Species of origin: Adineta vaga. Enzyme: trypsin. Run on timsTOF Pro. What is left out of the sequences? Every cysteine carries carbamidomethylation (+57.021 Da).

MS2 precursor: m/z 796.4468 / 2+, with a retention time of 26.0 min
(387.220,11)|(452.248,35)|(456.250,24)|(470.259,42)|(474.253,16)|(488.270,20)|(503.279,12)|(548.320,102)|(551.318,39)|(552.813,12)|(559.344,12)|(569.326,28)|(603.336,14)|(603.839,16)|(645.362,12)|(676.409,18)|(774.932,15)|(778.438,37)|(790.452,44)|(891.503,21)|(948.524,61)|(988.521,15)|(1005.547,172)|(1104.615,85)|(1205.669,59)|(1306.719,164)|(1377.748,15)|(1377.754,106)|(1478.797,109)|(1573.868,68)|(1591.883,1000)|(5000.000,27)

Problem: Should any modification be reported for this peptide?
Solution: No modification to report.

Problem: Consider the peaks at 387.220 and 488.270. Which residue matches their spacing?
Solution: Observed difference: 101.050. Matching residue: threonine (T). Residue mass: 101.048.

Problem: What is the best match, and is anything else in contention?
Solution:
1) ITTATVGGTNKPLYR	secure

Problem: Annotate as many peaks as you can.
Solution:
| m/z | ion |
|---|---|
| 1591.88 | p |
| 1005.55 | y9 |
| 1478.80 | y14 |
| 548.32 | y4 |
| 1104.62 | y10 |
| 948.52 | y8 |
| 1205.67 | y11 |
| 790.45 | y6 |
| 470.26 | b5-H2O |
| 569.33 | b6-H2O |
| 891.50 | y7 |
| 488.27 | b5 |
| 676.41 | y5 |
| 603.84 | y11++ isotope |
| 1377.75 | y13 |
| 988.52 | y9-NH3 |
| 603.34 | y11++ |
| 503.28 | y9++ |
| 552.81 | y10++ |
| 387.22 | b4 |